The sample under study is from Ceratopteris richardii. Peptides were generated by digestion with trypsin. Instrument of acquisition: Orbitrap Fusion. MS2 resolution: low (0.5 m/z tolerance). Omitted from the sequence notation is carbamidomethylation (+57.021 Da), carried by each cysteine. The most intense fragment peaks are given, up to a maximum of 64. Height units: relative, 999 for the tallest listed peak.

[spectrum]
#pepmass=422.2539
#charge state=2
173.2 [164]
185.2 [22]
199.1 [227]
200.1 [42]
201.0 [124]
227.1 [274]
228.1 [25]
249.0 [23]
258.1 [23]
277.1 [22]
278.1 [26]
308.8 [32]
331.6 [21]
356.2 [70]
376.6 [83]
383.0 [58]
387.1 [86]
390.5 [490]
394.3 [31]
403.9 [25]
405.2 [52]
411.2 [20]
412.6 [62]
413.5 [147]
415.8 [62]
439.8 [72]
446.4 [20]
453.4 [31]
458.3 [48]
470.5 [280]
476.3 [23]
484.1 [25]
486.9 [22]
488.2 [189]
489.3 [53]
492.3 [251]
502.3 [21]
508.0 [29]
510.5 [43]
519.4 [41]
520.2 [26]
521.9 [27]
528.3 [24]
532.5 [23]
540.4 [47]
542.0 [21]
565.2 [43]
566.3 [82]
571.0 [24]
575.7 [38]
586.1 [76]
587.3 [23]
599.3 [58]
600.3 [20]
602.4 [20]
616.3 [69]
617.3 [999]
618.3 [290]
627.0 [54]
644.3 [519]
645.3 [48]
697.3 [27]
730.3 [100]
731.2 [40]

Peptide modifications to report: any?
None to report.

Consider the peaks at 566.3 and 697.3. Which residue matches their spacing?
The gap amounts to 131.0; the matching residue is methionine (M) at residue mass 131.0.

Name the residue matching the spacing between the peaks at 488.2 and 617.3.
The peaks are 129.1 apart, matching glutamate (E) with residue mass 129.0.

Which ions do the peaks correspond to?
278.1 = y2 +MK, 488.2 = y4 +PL, 617.3 = y5 +E, 730.3 = y6 +L, 227.1 = b2 +LL, 356.2 = b3 +E, 566.3 = b5 +PL, 697.3 = b6 +M, 599.3 = y5-H2O, 199.1 = a2, 413.5 = parent-H2O++, 489.3 = y4 iso1, 618.3 = y5 iso1, 731.2 = y6 iso1

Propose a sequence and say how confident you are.
LLEPLMK
Assignment confidence: 0.98

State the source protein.
Elongation factor G, chloroplastic (KP509_04G106300, A0A8T2UVZ8), residues 686 to 692.

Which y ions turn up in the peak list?
y2, y4, y5 and y6.

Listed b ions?
b2, b3, b5 and b6.

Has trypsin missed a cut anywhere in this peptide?
Missed sites: 0.